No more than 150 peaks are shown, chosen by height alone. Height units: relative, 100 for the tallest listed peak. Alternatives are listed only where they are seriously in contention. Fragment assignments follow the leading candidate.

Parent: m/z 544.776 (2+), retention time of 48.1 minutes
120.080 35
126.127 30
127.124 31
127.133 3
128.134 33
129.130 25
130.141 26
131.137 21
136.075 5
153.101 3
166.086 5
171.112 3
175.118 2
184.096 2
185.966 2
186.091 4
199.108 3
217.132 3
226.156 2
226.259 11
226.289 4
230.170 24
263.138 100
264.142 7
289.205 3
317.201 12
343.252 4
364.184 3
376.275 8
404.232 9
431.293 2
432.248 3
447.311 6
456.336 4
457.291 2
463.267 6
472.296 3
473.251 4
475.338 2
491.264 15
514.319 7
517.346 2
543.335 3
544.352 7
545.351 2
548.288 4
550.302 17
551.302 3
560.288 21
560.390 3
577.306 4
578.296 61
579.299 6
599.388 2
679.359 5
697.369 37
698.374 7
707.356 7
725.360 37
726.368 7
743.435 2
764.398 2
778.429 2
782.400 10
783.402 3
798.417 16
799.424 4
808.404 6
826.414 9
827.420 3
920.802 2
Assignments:
mz,ion
166.09,y1 +F
263.14,y2 +P
364.18,y3 +T
317.20,b1 +(tmt)-S
404.23,b2 +S
491.26,b3 +S
578.30,b4 +S
725.36,b5 +F
826.41,b6 +T
473.25,b3-H2O
560.29,b4-H2O
707.36,b5-H2O
808.40,b6-H2O
289.21,a1
463.27,a3
550.30,a4
697.37,a5
798.42,a6
171.11,internal TP-CO
199.11,internal TP
120.08,immonium F
230.17,tag ion
126.13,reporter ion
127.12,reporter ion
127.13,reporter ion
128.13,reporter ion
129.13,reporter ion
130.14,reporter ion
131.14,reporter ion
264.14,y2 iso1
551.30,a4 iso1
579.30,b4 iso1
698.37,a5 iso1
726.37,b5 iso1
799.42,a6 iso1
827.42,b6 iso1
ID: (tmt)-SSSSFTPF (confidence 99%)
PTMs: a TMT 6/10/11-plex tag on the N-terminus
Calculated mass: 1087.5389 Da
Matched intensity: 83%
Backbone bonds with an ion: 7 of 7
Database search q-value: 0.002
Species: Homo sapiens
Termini: one end was not made by the enzyme
Stretches of unproven order: none

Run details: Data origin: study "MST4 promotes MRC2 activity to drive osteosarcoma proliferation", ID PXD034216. The sample originates from Homo sapiens. Sample conditions: strain: SaOS-2; material: osteosarcoma cells; tmt mix: MST4 overexpression and empty vector control, three replicates each. Proteins were cut into peptides with trypsin. Peptides were fragmented with HCD and the spectra were recorded on Orbitrap Fusion.